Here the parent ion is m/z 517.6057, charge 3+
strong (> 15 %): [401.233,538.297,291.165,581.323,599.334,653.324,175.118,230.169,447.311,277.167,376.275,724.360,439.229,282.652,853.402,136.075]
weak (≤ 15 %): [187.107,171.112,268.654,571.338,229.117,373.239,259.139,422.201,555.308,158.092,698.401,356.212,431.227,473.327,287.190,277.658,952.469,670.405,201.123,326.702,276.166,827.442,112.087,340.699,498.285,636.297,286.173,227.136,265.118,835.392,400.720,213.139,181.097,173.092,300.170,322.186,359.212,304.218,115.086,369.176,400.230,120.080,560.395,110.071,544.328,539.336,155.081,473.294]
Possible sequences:
  [+229.1629]-GNPTVEADVYTR - almost certain
PTMs: a TMT 6/10/11-plex tag on the N-terminus | Molecular formula: C64[13C]4H108N17[15N]O23 | Error: +0.9 ppm | Backbone bonds with an ion: 11 of 11 | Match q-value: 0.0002 | Protein: phosphopyruvate hydratase (CHLRE_12g513200v5, A8JH98) | Location: 60-71 | Taxon: Chlamydomonas reinhardtii | Neutral mass: 1549.795 Da
Annotation: 401.233 is b2; 538.297 is y4; 581.323 is b4-H2O; 599.334 is b4; 653.324 is y5; 175.118 is y1; 230.169 is tag ion; 724.360 is y6; 439.229 is y3; 853.402 is y7; 136.075 is Y immonium; 571.338 is a4; 229.117 is int VE; 373.239 is a2; 259.139 is y2-NH3; 422.201 is y3-NH3; 158.092 is y1-NH3; 698.401 is b5; 287.190 is b1; 952.469 is y8; 670.405 is a5; 201.123 is int TV; 276.166 is y2; 827.442 is b6; 112.087 is R-NH3 immonium; 498.285 is b3; 636.297 is y5-NH3; 265.118 is int YT; 835.392 is y7-H2O

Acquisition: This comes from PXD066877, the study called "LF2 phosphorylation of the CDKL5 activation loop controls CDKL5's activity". The sample comes from Chlamydomonas reinhardtii. The sample: method: TMT 6-plex, Q Exactive Plus. For digestion, trypsin was used. Spectra were acquired by HCD fragmentation.